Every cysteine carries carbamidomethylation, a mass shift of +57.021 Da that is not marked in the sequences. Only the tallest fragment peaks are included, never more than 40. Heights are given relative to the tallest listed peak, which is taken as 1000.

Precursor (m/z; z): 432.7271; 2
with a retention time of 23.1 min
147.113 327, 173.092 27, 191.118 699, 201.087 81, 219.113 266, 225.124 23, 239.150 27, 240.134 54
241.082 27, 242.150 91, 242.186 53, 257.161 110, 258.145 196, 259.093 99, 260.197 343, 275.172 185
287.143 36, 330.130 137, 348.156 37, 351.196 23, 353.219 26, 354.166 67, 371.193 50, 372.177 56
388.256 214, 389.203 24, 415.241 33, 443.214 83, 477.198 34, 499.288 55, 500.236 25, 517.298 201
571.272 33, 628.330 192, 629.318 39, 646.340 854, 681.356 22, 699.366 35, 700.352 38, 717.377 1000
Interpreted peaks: 147.11 (y1), 275.17 (y2), 388.26 (y3), 517.30 (y4), 646.34 (y5), 717.38 (y6), 219.11 (b2), 348.16 (b3), 477.20 (b4), 257.16 (y2-H2O), 258.15 (y2-NH3), 499.29 (y4-H2O), 628.33 (y5-H2O), 629.32 (y5-NH3), 699.37 (y6-H2O), 700.35 (y6-NH3), 191.12 (a2), 173.09 (AE-CO internal), 201.09 (AE internal), 241.08 (EE-H2O internal), 242.15 (LQ internal), 259.09 (EE internal), 330.13 (AEE internal), 354.17 (EEL-H2O internal), 371.19 (ELQ internal), 372.18 (EEL internal), 443.21 (AEEL internal), 500.24 (EELQ internal)
Suggested sequence: FAEELQK - 99%
Elemental formula: C39H61N9O13; Error: +0.9 ppm; Intensity explained: 88%; Backbone bonds with an ion: 6 of 6; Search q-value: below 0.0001; Order not shown by the fragments: none

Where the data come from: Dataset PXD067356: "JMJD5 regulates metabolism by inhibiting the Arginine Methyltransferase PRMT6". The study covers Homo sapiens and Mus musculus. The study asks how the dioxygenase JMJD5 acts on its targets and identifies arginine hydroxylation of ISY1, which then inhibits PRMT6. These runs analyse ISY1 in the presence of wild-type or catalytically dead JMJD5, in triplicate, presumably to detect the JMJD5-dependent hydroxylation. Experimental condition: genotype: JMJD5 catalytically dead mutant. Proteolytic enzyme: trypsin. Instrument: Orbitrap Fusion Lumos (fragmentation by HCD).